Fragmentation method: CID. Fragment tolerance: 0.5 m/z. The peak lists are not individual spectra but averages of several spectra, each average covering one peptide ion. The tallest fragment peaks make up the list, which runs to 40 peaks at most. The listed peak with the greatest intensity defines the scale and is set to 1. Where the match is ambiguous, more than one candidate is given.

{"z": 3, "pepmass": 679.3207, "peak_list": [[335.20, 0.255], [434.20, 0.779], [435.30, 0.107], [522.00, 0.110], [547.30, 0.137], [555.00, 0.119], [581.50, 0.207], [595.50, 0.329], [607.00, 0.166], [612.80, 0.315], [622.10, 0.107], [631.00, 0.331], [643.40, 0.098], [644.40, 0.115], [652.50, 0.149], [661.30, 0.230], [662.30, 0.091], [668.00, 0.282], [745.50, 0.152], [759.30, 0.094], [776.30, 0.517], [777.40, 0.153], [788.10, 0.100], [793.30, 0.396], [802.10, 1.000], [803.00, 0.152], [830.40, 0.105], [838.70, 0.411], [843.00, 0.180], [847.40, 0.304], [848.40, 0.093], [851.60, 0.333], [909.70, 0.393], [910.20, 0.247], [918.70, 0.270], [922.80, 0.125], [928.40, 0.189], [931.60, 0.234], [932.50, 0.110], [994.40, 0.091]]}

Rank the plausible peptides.
- VDVHFC[Carbamidomethyl]GINFADNLVC[Carbamidomethyl]R, 0.99

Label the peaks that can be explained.
802.10 = b14²⁺, 434.20 = y3, 776.30 = y6, 793.30 = y13²⁺, 851.60 = b15²⁺, 631.00 = b11²⁺, 595.50 = b10²⁺, 847.40 = y7, 335.20 = y2, 931.60 = b16²⁺, 661.30 = y5, 928.40 = b8, 777.40 = y6 iso1, 745.50 = b13²⁺, 547.30 = y4, 555.00 = y9²⁺, 522.00 = b9²⁺, 435.30 = y3 iso1, 830.40 = y7-NH3, 643.40 = y5-H2O, 759.30 = y6-NH3, 848.40 = y7 iso1, 994.40 = y8, 662.30 = y5 iso1

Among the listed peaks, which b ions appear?
b8, b9, b10, b11, b13, b14, b15 and b16.

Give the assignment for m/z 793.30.
That's y13²⁺ at m/z 793.30, in other words the last 13 residues (FCGINFADNLVCR), charge 2+.